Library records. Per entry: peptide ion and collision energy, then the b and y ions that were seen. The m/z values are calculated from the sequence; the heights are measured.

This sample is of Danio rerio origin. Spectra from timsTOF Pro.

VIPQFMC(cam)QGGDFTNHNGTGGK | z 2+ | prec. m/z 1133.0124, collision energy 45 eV
419.2249 : 5098 <y(5)> | 585.3395 : 4707 <b(5)> | 670.3267 : 6079 <y(7)> | 876.4106 : 10000 <b(7)> | 1032.4857 : 7842 <y(10)>
1261.5557 : 1960 <y(13)>

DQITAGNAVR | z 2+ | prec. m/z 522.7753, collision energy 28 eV
244.0928 : 660 <b(2)> | 345.2245 : 580 <y(3)> | 357.1768 : 341 <b(3)> | 458.2245 : 558 <b(4)> | 459.2674 : 319 <y(4)>
516.2889 : 3970 <y(5)> | 529.2617 : 500 <b(5)> | 586.2831 : 102 <b(6)> | 587.3260 : 3572 <y(6)> | 688.3737 : 10000 <y(7)>
801.4577 : 2252 <y(8)> | 870.4316 : 102 <b(9)>

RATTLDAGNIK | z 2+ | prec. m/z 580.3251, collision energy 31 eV
260.1969 : 1484 <y(2)> | 374.2398 : 3438 <y(3)> | 430.2408 : 6250 <b(4)> | 431.2613 : 703 <y(4)> | 502.2984 : 5469 <y(5)>
543.3250 : 4922 <b(5)> | 617.3253 : 781 <y(6)> | 658.3519 : 10000 <b(6)> | 729.3890 : 4375 <b(7)> | 730.4094 : 3125 <y(7)>
786.4105 : 8438 <b(8)> | 831.4570 : 859 <y(8)> | 900.4534 : 4297 <b(9)> | 1003.5419 : 781 <y(10)> | 1013.5374 : 703 <b(10)>

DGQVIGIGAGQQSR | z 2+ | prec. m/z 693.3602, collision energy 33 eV
262.1510 : 685 <y(2)> | 301.1143 : 7261 <b(3)> | 390.2096 : 909 <y(3)> | 400.1827 : 7886 <b(4)> | 513.2667 : 1996 <b(5)>
518.2681 : 815 <y(4)> | 570.2882 : 1913 <b(6)> | 575.2896 : 2551 <y(5)> | 646.3267 : 2267 <y(6)> | 683.3723 : 968 <b(7)>
703.3482 : 9565 <y(7)> | 740.3937 : 342 <b(8)> | 811.4308 : 390 <b(9)> | 816.4323 : 1688 <y(8)> | 868.4523 : 283 <b(10)>
873.4537 : 10000 <y(9)> | 986.5378 : 2681 <y(10)> | 1085.6062 : 283 <y(11)> | 1213.6648 : 236 <y(12)>

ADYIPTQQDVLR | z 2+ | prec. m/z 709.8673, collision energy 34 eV
350.1347 : 10000 <b(3)> | 387.2714 : 4761 <y(3)> | 463.2187 : 2722 <b(4)> | 502.2984 : 3130 <y(4)> | 630.3569 : 1700 <y(5)>
758.4155 : 1361 <y(6)> | 789.3777 : 1565 <b(7)> | 859.4632 : 2245 <y(7)> | 917.4363 : 816 <b(8)> | 956.5160 : 6528 <y(8)>
1069.6000 : 1361 <y(9)> | 1232.6633 : 1021 <y(10)>

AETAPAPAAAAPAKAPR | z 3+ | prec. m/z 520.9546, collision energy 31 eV
272.1717 : 472 <y(2)> | 302.1347 : 1132 <b(3)> | 320.2005 : 5283 <y(6)²⁺> | 343.2088 : 2217 <y(3)> | 355.7190 : 2217 <y(7)²⁺>
373.1718 : 1132 <b(4)> | 391.2376 : 1510 <y(8)²⁺> | 426.7561 : 3442 <y(9)²⁺> | 462.2747 : 2123 <y(10)²⁺> | 470.2245 : 991 <b(5)>
471.3038 : 2170 <y(4)> | 510.8011 : 4150 <y(11)²⁺> | 541.2617 : 707 <b(6)> | 542.3409 : 2830 <y(5)> | 546.3196 : 4150 <y(12)²⁺>
594.8460 : 2925 <y(13)²⁺> | 639.3937 : 10000 <y(6)> | 680.8884 : 2546 <y(15)²⁺> | 710.4308 : 2029 <y(7)> | 781.4679 : 1792 <y(8)>
852.5050 : 1368 <y(9)> | 923.5421 : 566 <y(10)> | 1020.5949 : 1132 <y(11)>

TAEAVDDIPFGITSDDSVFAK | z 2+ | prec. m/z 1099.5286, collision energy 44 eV
302.1347 : 2798 <b(3)> | 365.2183 : 3472 <y(3)> | 373.1718 : 2849 <b(4)> | 464.2867 : 1710 <y(4)> | 472.2402 : 3472 <b(5)>
551.3188 : 2900 <y(5)> | 587.2672 : 3057 <b(6)> | 666.3457 : 3989 <y(6)> | 702.2941 : 2228 <b(7)> | 781.3727 : 1036 <y(7)>
815.3781 : 10000 <b(8)> | 868.4047 : 829 <y(8)> | 912.4309 : 1450 <b(9)> | 969.4524 : 933 <y(9)> | 1059.4993 : 1554 <b(10)>
1082.5364 : 1140 <y(10)> | 1139.5579 : 466 <y(11)> | 1383.6791 : 1450 <y(13)>

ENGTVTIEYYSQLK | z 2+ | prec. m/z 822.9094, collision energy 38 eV
260.1969 : 588 <y(2)> | 301.1143 : 784 <b(3)> | 388.2554 : 2354 <y(3)> | 402.1619 : 4641 <b(4)> | 475.2875 : 3726 <y(4)>
501.2303 : 3464 <b(5)> | 602.2780 : 3137 <b(6)> | 638.3508 : 3269 <y(5)> | 715.3621 : 1830 <b(7)> | 801.4141 : 1307 <y(6)>
844.4047 : 2157 <b(8)> | 930.4567 : 10000 <y(7)> | 1007.4680 : 588 <b(9)> | 1043.5408 : 2810 <y(8)> | 1144.5885 : 5620 <y(9)>
1243.6569 : 2615 <y(10)> | 1344.7046 : 1307 <y(11)> | 1401.7261 : 2222 <y(12)>

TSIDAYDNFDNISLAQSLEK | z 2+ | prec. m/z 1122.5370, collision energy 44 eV
389.2395 : 1323 <y(3)> | 417.1980 : 1323 <b(4)> | 476.2715 : 9116 <y(4)> | 488.2351 : 6030 <b(5)> | 604.3301 : 5293 <y(5)>
651.2985 : 6323 <b(6)> | 675.3672 : 10000 <y(6)> | 766.3254 : 4707 <b(7)> | 788.4512 : 1323 <y(7)> | 875.4833 : 6763 <y(8)>
880.3683 : 3970 <b(8)> | 1027.4368 : 1617 <b(9)> | 1102.6102 : 2942 <y(10)> | 1142.4636 : 1323 <b(10)> | 1217.6372 : 3381 <y(11)>
1364.7056 : 8086 <y(12)> | 1369.5907 : 8823 <b(12)>

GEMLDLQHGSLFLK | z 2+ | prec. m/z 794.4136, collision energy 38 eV
187.0713 : 6763 <b(2)> | 260.1969 : 7324 <y(2)> | 318.1118 : 6338 <b(3)> | 407.2653 : 3521 <y(3)> | 431.1959 : 9155 <b(4)>
520.3494 : 6899 <y(4)> | 546.2228 : 8730 <b(5)> | 607.3813 : 1267 <y(5)> | 659.3069 : 8452 <b(6)> | 664.4028 : 4365 <y(6)>
787.3655 : 1267 <b(7)> | 801.4617 : 9155 <y(7)> | 924.4244 : 1409 <b(8)> | 929.5203 : 2534 <y(8)> | 981.4459 : 9014 <b(9)>
1042.6044 : 5776 <y(9)> | 1068.4779 : 5210 <b(10)> | 1157.6313 : 7466 <y(10)> | 1181.5619 : 1267 <b(11)> | 1270.7155 : 2957 <y(11)>
1328.6304 : 10000 <b(12)> | 1401.7559 : 1267 <y(12)>

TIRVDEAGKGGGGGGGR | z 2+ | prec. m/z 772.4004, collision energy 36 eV
215.1390 : 2400 <b(2)> | 371.2401 : 4299 <b(3)> | 403.2048 : 2500 <y(5)> | 460.2263 : 2000 <y(6)> | 470.3085 : 7300 <b(4)>
574.2692 : 3799 <y(8)> | 585.3355 : 10000 <b(5)> | 714.3781 : 900 <b(6)> | 759.3856 : 900 <y(10)> | 830.4227 : 2400 <y(11)>
959.4653 : 5000 <y(12)> | 970.5316 : 1000 <b(9)> | 1027.5531 : 1100 <b(10)> | 1074.4923 : 2200 <y(13)>